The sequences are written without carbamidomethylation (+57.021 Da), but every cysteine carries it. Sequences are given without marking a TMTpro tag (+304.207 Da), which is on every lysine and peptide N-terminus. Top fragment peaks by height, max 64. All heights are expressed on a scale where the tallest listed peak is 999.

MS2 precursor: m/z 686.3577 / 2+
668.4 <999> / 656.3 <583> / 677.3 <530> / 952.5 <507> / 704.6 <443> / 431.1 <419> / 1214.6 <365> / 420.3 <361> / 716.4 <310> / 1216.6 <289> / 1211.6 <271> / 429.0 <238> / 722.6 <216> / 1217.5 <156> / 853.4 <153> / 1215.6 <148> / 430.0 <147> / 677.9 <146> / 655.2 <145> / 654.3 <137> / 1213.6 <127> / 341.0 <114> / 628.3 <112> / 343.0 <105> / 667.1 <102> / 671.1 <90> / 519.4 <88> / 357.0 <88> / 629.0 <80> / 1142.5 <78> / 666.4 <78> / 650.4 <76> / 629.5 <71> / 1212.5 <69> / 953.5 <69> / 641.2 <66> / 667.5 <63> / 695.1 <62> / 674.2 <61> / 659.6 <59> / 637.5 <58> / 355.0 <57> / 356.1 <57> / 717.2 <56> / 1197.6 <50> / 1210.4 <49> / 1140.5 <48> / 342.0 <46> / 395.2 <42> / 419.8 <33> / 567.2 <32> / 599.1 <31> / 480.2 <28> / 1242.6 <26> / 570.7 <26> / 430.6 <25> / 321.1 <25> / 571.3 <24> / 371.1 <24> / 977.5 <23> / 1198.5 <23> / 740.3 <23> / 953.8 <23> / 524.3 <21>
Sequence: DVHPSHYGR - confident, 99%
Modified residues: only the fixed ones; Precursor error: -0.5 ppm; Explained intensity: 33%; Cleavages seen: 6 of 8; From protein: DNA-directed RNA polymerase subunit beta (rpoB, A0A291QE99); Residues: 460-468; Organism: Streptomyces formicae; Residues the ladder does not order: P4-H6
Peak annotations:
395.2 → y3
420.3 → b1
519.4 → b2
628.3 → a3
656.3 → b3
677.3 → p-H2O++
716.4 → y6
717.2 → y6 isotope
853.4 → y7
952.5 → y8
953.5 → y8 isotope
977.5 → b6
1140.5 → b7
1197.6 → b8
1198.5 → b8 isotope

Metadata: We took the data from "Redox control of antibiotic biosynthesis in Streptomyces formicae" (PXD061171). Sample origin: Streptomyces formicae. The sample: material: whole-cell biomass; medium: SFM agar; time: 5 days growth. Digestion protease: trypsin. Spectra were acquired by CID fragmentation; the instrument was Orbitrap Eclipse. Fragment masses are of low resolution, good to about 0.5 m/z.